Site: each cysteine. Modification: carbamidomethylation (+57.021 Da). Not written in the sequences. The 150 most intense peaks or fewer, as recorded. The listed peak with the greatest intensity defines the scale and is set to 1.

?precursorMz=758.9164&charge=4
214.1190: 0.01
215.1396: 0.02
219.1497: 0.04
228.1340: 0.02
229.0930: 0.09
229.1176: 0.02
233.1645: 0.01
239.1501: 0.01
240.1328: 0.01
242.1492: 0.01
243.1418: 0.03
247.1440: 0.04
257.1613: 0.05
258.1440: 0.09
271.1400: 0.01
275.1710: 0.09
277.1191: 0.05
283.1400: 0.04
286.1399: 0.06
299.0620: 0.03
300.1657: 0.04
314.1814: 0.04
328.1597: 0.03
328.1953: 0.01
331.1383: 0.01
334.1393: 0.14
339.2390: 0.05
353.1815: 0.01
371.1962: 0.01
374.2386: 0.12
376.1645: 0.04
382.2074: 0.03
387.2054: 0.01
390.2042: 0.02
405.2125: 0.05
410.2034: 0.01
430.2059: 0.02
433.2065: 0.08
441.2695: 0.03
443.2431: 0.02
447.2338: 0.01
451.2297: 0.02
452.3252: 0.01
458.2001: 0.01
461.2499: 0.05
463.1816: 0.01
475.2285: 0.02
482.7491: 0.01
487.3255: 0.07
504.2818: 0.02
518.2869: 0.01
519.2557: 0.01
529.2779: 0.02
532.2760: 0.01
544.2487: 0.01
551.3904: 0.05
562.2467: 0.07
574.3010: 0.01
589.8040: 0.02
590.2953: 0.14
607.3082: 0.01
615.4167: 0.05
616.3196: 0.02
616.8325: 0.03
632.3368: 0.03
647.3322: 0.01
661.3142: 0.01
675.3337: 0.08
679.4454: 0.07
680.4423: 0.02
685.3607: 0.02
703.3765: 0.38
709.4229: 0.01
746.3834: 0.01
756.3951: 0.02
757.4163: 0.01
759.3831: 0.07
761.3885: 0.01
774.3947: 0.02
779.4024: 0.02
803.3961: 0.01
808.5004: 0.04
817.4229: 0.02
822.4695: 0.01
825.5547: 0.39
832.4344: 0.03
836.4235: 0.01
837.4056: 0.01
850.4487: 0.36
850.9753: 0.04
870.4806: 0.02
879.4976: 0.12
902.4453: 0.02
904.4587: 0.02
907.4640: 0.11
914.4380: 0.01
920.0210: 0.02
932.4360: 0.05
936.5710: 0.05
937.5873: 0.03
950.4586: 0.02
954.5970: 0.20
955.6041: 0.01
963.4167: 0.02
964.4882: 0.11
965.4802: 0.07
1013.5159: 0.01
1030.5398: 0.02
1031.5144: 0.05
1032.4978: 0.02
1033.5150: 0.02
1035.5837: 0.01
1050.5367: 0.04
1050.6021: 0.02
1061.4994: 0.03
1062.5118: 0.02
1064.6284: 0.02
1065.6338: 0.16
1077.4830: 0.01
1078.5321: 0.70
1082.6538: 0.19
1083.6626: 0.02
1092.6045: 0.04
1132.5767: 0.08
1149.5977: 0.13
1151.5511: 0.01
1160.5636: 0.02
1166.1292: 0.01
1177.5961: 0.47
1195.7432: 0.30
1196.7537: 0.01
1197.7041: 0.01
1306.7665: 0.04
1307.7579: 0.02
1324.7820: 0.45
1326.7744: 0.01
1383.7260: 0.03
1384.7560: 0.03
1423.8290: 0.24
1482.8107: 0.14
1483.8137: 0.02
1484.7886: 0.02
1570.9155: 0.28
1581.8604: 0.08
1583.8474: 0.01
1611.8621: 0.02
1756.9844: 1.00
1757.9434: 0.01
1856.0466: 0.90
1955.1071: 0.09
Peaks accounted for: 275.1710 = y2 +QK, 374.2386 = y3 +V, 487.3255 = y4 +I, 615.4167 = y5 +K, 825.5547 = y7 +PL, 954.5970 = y8 +E, 1082.6538 = y9 +Q, 1195.7432 = y10 +L, 1324.7820 = y11 +E, 1570.9155 = y13 +FV, 1756.9844 = y15 +GE, 1856.0466 = y16 +V, 1955.1071 = y17 +V, 314.1814 = b4, 461.2499 = b5 +F, 590.2953 = b6 +E, 703.3765 = b7 +L, 850.4487 = b8 +F, 907.4640 = b9 +G, 964.4882 = b10 +G, 482.7491 = b10(2+), 1078.5321 = b11 +N, 1177.5961 = b12 +V, 257.1613 = y2-H2O, 258.1440 = y2-NH3, 1065.6338 = y9-NH3, 1306.7665 = y11-H2O, 870.4806 = y15-NH3(2+), 920.0210 = y16-NH3(2+), 443.2431 = b5-H2O, 685.3607 = b7-H2O, 832.4344 = b8-H2O, 1061.4994 = b11-NH3, 1160.5636 = b12-NH3, 1031.5144 = b20-NH3(2+), 1050.5367 = a11, 1149.5977 = a12, 214.1190 = internal NV, 219.1497 = internal FV-CO, 228.1340 = internal VQ, 229.0930 = internal GGN, 229.1176 = internal VE, 242.1492 = internal LQ, 247.1440 = internal FV, 271.1400 = internal GNV, 277.1191 = internal FE, 286.1399 = internal VGE, 328.1597 = internal GGNV, 334.1393 = internal GEF, 339.2390 = internal PLK, 387.2054 = internal KFE-H2O, 390.2042 = internal FEL, 405.2125 = internal KFE, 433.2065 = internal VGEF, 452.3252 = internal PLKI, 551.3904 = internal PLKIV, 679.4454 = internal PLKIVQ, 955.6041 = y8 isotope, 1062.5118 = b11-NH3 isotope, 1083.6626 = y9 isotope, 1196.7537 = y10 isotope
Interpretation: AGGKFELFGGNVVGEFVELQEPLKIVQK
Confidence in the match: confident, 99%
Mods: none | Molecular formula: C141H222N34O40 | Precursor mass error: -0.6 ppm | Share of listed intensity explained: 77% | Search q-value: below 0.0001 | Taxon: Sordaria macrospora | Precursor neutral mass: 3031.636 Da | Order not shown by the fragments: A1-K4, G14-E15, F16-V17, P22-L23, Q27-K28

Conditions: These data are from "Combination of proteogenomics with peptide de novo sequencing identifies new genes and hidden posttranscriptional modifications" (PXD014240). The sample was sourced from Sordaria macrospora. Experimental condition: strain: R19027 (wild type); genotype: wild type; genome: PRJNA391581; material: mycelium; time: 7 days; medium: BMM liquid medium; method: trypsin digestion, pH 8. Proteins were subjected to digestion with trypsin.